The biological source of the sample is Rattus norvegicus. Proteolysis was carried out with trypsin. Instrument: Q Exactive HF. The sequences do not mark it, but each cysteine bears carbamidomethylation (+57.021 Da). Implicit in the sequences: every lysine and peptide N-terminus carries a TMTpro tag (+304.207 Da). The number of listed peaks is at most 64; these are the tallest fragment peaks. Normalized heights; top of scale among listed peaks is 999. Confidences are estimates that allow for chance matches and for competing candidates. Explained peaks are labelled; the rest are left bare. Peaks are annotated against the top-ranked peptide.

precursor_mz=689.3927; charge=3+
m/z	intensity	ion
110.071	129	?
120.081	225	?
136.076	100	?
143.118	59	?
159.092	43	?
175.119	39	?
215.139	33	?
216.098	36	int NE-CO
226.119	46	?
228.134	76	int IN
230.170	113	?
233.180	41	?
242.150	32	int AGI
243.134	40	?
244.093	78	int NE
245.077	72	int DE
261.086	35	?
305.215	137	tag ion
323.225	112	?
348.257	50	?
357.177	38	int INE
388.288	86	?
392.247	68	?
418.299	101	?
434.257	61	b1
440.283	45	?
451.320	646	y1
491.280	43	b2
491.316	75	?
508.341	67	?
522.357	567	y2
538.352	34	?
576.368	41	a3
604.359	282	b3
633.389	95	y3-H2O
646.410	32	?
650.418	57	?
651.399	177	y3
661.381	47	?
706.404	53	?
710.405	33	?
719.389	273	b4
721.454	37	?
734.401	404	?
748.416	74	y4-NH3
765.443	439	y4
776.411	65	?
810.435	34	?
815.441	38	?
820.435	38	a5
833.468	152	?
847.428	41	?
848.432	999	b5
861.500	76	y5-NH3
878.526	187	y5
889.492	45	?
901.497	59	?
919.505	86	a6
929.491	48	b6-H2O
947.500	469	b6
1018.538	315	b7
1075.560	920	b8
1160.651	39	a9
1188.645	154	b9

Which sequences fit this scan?
EGLDEVAGIINEAK (confidence 99%)

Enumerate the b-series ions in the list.
b1, b2, b3, b4, b5, b6, b7, b8 and b9.